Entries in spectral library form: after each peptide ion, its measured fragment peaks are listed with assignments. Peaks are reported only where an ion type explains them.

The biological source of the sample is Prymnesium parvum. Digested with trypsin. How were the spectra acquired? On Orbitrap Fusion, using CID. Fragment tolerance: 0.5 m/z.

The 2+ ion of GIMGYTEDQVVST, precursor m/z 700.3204
207.1; 16 "y2"
306.1; 4 "y3"
359.2; 7 "b4"
494.2; 14 "a5"
522.2; 77 "b5"
623.3; 4 "b6"
648.4; 5 "y6"
691.3; 18 "parent-H2O^2+"
734.4; 2 "b7-H2O"
752.3; 6 "b7"
777.4; 3 "y7"
878.4; 100 "y8"
879.4; 28 "y8 iso1"
1024.5; 4 "y9-NH3"
1041.4; 2 "y9"
1094.4; 15 "b10"
1095.6; 4 "b10 iso1"
1098.5; 6 "y10"
1193.6; 55 "b11"
1194.5; 27 "b11 iso1"
How sure: 99%

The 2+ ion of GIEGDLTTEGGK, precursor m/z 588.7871
171.1; 42 "b2"
261.2; 92 "y3"
300.2; 47 "b3"
390.2; 52 "y4"
454.2; 16 "b5-H2O"
472.2; 60 "b5"
491.2; 72 "y5"
494.7; 15 "y10-H2O^2+"
557.3; 16 "a6"
686.5; 24 "b7"
687.4; 34 "y7-H2O"
705.4; 43 "y7"
820.6; 18 "y8"
877.5; 100 "y9"
989.5; 26 "y10-NH3"
1006.5; 34 "y10"
How sure: 99%

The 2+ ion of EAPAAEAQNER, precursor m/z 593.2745
175.1; 6 "y1"
201.2; 5 "b2"
304.2; 7 "y2"
351.2; 16 "b4-H2O"
369.1; 11 "b4"
418.2; 15 "y3"
422.2; 20 "b5-H2O"
440.1; 9 "b5"
493.2; 100 "y9^2+"
546.4; 13 "y4"
551.2; 20 "b6-H2O"
569.1; 7 "b6"
584.2; 36 "parent-H2O^2+"
617.4; 27 "y5"
618.2; 9 "y5 iso1"
746.3; 24 "y6"
747.4; 6 "y6 iso1"
768.2; 4 "b8"
817.4; 9 "y7"
985.5; 5 "y9"
How sure: 99%

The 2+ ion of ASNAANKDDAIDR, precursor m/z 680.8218
290.2; 9 "y2"
344.2; 15 "b4"
398.1; 12 "b5-NH3"
415.1; 8 "b5"
474.2; 77 "y4"
544.7; 9 "y10^2+"
589.3; 35 "y5"
602.3; 20 "y11^2+"
645.3; 100 "y12^2+"
671.8; 20 "parent-H2O^2+"
704.4; 23 "y6"
754.4; 7 "b8-H2O"
772.4; 15 "b8"
832.4; 20 "y7"
833.3; 11 "y7 iso1"
887.4; 30 "b9"
888.5; 15 "b9 iso1"
946.4; 33 "y8"
947.4; 15 "y8 iso1"
1017.4; 32 "y9"
1186.6; 11 "b12"
How sure: 99%